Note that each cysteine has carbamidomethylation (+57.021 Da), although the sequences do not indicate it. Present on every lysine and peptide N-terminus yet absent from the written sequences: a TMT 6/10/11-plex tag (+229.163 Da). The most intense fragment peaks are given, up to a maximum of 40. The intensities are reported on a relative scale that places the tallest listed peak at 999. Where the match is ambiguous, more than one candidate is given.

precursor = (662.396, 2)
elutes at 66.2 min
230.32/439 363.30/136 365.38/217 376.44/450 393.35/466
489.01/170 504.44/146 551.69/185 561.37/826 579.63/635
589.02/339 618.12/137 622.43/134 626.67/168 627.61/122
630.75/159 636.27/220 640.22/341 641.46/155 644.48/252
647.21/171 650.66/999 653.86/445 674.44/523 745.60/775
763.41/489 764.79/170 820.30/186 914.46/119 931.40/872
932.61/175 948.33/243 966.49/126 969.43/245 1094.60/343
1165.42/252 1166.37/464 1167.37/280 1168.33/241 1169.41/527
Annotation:
m/z 376.44: y1
m/z 504.44: y2
m/z 561.37: y3
m/z 674.44: y4
m/z 745.60: y5
m/z 931.40: y6
m/z 393.35: b1
m/z 763.41: b4
m/z 820.30: b5
m/z 948.33: b6
m/z 914.46: y6-NH3
m/z 365.38: a1
m/z 622.43: a3
m/z 653.86: p-H2O++
Likeliest peptide: YWALGQK (0.99)
Molecular formula: C58[13C]8H100N12[15N]2O14
Calculated monoisotopic mass: 1322.7753 Da
Share of listed intensity explained: 44%
Cleavages seen: 6 of 6
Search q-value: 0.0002
Organism: Homo sapiens
Observed mass: 1322.777 Da
Stretches of unproven order: none

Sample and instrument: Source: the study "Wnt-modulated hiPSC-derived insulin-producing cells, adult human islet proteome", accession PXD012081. Organism of origin: Homo sapiens. Sample details: run type: fraction series; material: hiPSC-derived pancreatic endocrine cells and adult pancreatic islets (mixed in TMT pool); extract: basic pH reversed-phase peptide fraction. The peptides result from digestion with trypsin. Which instrument and fragmentation? Orbitrap Fusion and CID. The fragment scans are low resolution (about ±0.5 m/z).